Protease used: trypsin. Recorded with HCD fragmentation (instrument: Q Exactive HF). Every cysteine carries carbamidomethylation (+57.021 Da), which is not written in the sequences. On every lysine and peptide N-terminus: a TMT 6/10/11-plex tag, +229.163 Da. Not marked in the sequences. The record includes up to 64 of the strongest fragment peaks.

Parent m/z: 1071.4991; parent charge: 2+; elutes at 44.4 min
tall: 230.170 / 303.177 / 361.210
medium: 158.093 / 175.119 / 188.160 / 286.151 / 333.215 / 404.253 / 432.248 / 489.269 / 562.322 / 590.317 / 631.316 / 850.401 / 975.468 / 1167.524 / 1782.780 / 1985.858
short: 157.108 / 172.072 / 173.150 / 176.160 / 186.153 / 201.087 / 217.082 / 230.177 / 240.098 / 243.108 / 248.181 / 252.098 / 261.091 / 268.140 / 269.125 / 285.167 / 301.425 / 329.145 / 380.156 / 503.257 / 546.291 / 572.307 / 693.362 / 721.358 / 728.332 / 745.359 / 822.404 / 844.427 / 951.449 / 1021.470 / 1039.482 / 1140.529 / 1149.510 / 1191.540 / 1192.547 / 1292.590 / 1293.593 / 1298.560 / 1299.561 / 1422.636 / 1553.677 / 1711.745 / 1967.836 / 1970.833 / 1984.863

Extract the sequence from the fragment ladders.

Precursor m/z = 1071.4991, charge = 2+, neutral mass = 2140.984 Da.

Series: y; read from: C-terminus; start: water plus a proton (19.018):
y1 175.119: +156.101 = R
y2 303.177: +128.058 = Q
y4 503.257: +200.080 = tentatively A + E, order unknown
y? 631.316: +128.059 = tentatively Q, or A + G, order unknown
y? 745.359: +114.043 = N
y? 844.427: +99.068 = V
y? 975.468: +131.041 = M
y? 1191.540: +216.072 = tentatively D + T, or E + S, order unknown
y? 1292.590: +101.050 = T
From the final y ion to the whole peptide (MH+): 849.40 = a gap that this step does not resolve

For the b series, read from the N-terminus and start from a proton (1.007):
b1 361.210: +360.203 = M with the terminal +229.16
b2 432.248: +71.038 = A
b3 489.269: +57.021 = G
b4 590.317: +101.048 = T
b5 721.358: +131.041 = M
b6 850.401: +129.043 = E
b7 951.449: +101.048 = T
b9 1167.524: +216.075 = tentatively D + T, or E + S, order unknown
b10 1298.560: +131.036 = M

That gives MAGTMET<gap 216.075>MVN<gap 128.059><gap 200.080>QR; these steps do not settle the rest.

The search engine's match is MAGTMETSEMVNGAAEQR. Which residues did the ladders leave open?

The gap of 216.075 is SE, calculated 216.075.
The gap of 128.059 is GA, calculated 128.059.
The gap of 200.080 is AE, calculated 200.080.
Its calculated mass is 2140.975 Da, and the precursor gives 2140.984.

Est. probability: 99%
Peaks accounted for:
mz,ion
157.11,y1-H2O
158.09,y1-NH3
172.07,int. NG
175.12,y1
201.09,int. AE
217.08,int. SE
230.17,tag ion
243.11,int. NGA
261.09,int. ME
285.17,y2-H2O
286.15,y2-NH3
303.18,y2
329.15,int. AEQ
333.22,a1
361.21,b1
404.25,a2
432.25,b2
489.27,b3
503.26,y4
562.32,a4
572.31,b4-H2O
590.32,b4
631.32,y6
693.36,a5
721.36,b5
728.33,y7-NH3
745.36,y7
822.40,a6
844.43,y8
850.40,b6
951.45,b7
975.47,y9
1149.51,b9-H2O
1167.52,b9
1191.54,y11
1292.59,y12
1293.59,y12 isotope
1298.56,b10
1299.56,b10 isotope